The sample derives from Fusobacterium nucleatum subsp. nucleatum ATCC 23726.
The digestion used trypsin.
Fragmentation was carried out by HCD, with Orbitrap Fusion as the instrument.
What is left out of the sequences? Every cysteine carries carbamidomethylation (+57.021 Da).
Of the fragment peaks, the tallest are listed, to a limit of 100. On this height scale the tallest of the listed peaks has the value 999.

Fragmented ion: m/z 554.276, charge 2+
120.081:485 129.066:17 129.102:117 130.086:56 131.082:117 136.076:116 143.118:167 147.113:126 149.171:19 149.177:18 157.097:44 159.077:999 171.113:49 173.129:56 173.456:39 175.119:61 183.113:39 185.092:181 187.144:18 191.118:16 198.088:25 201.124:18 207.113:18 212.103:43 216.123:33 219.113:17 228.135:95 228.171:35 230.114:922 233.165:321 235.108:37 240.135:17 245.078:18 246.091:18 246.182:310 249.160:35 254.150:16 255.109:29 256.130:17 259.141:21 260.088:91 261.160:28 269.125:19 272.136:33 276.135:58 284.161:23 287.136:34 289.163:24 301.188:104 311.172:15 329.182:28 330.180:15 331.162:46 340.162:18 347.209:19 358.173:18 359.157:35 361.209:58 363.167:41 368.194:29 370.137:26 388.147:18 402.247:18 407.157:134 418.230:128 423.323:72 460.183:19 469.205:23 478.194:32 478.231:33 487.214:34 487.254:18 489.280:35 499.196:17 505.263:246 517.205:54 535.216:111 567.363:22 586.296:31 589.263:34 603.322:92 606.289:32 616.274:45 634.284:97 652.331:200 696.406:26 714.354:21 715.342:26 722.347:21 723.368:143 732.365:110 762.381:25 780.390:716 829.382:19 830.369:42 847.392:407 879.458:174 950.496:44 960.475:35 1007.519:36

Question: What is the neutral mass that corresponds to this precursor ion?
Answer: Neutral mass: 1106.537 Da; formula: (m/z − 1.00728) × 2.

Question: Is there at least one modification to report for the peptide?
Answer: No, there is none to report.

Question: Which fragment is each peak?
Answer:
y1: 175.12
y2: 289.16
y3: 402.25
y4: 489.28
y5: 603.32
y6: 732.37
y7: 847.39
y8: 960.48
b2: 261.16
y2-NH3: 272.14
y5-NH3: 586.30
y6-H2O: 714.35
y6-NH3: 715.34
y7-H2O: 829.38
y7-NH3: 830.37
b3-H2O: 358.17
b4-H2O: 487.21
a2: 233.17
immonium F: 120.08

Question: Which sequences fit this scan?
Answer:
1. FIDENSLNR	99%
Probably mixed in: TGAVGAFSGDVK (2+), giving y1 147.11, b2 159.08, b3 230.11, y2 246.18, b4 329.18, y3 361.21, y4 418.23, y5 505.26, y6 652.33, y7 723.37, y8 780.39, y9 879.46, y10 950.50, y11 1007.52